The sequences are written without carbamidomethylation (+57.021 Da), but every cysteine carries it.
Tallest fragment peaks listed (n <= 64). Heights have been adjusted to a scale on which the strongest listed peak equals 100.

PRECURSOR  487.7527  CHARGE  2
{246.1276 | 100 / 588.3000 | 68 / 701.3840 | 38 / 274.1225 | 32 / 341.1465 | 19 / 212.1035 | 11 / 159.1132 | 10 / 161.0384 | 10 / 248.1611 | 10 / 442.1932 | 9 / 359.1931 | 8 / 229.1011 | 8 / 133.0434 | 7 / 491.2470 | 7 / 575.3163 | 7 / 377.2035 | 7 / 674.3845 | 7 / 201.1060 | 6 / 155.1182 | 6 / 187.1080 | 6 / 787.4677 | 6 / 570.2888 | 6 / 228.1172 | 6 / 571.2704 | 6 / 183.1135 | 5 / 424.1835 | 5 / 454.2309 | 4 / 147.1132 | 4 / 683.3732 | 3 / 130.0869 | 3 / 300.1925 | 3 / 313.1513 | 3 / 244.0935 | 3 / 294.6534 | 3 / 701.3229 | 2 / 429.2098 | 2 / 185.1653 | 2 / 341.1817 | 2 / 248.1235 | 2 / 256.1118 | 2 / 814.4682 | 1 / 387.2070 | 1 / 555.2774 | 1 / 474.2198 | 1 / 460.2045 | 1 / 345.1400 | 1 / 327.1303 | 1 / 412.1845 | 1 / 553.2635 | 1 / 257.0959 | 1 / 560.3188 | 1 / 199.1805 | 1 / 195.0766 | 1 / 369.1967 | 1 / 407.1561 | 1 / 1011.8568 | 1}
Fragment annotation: 147.11 (y_1), 248.16 (y_2), 377.20 (y_3), 491.25 (y_4), 246.13 (y_4²⁺), 588.30 (y_5), 294.65 (y_5²⁺), 701.38 (y_6), 814.47 (y_7), 274.12 (b_2), 387.21 (b_3), 130.09 (y_1-NH3), 359.19 (y_3-H2O), 474.22 (y_4-NH3), 570.29 (y_5-H2O), 571.27 (y_5-NH3), 683.37 (y_6-H2O), 256.11 (b_2-H2O), 369.20 (b_3-H2O), 133.04 (a_1), 212.10 (internal PN), 244.09 (internal NE), 327.13 (internal NET-H2O), 341.15 (internal PNE), 345.14 (internal NET), 442.19 (internal PNET), 454.23 (internal IPNE)
Candidates, best first:
- CIIPNETK: toss-up
- CLIPNETK: toss-up
Mass alone cannot separate the I and L versions.

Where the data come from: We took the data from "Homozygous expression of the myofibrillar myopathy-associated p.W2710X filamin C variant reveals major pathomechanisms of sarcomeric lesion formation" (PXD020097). Taxonomy: Mus musculus. Proteolysis: trypsin. The measurements were made on Q Exactive.